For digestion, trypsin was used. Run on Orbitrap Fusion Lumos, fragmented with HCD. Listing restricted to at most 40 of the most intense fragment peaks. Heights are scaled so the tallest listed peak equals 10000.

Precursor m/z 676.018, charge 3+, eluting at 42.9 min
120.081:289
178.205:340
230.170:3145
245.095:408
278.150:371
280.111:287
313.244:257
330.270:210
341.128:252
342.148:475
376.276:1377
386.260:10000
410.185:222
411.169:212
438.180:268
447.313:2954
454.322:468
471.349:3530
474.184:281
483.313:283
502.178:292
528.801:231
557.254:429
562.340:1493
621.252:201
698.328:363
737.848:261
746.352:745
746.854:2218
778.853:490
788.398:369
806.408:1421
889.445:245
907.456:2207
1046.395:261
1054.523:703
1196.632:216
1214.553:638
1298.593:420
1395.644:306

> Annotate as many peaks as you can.
120.081 immonium F, 230.170 cleaved tag, 245.095 int(PM[Oxidation]), 342.148 int(PPM[Oxidation]), 376.276 y1, 447.313 y2, 454.322 b2-NH3, 471.349 b2, 502.178 int(PPM[Oxidation]C[Carbamidomethyl]), 562.340 y3, 788.398 y5-H2O, 806.408 y5, 889.445 y6-H2O, 907.456 y6, 1054.523 y7, 1214.553 y8

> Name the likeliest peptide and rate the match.
IK[TMT6plex]PPM[Oxidation]C[Carbamidomethyl]FTEDDAK[TMT6plex] (probable)

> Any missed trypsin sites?
None present.

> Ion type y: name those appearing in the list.
y1, y2, y3, y5, y6, y7 and y8.

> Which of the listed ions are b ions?
b2.

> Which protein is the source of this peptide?
Ethanolamine-phosphate phospho-lyase (Etnppl, Q8BWU8), residues 411 to 423.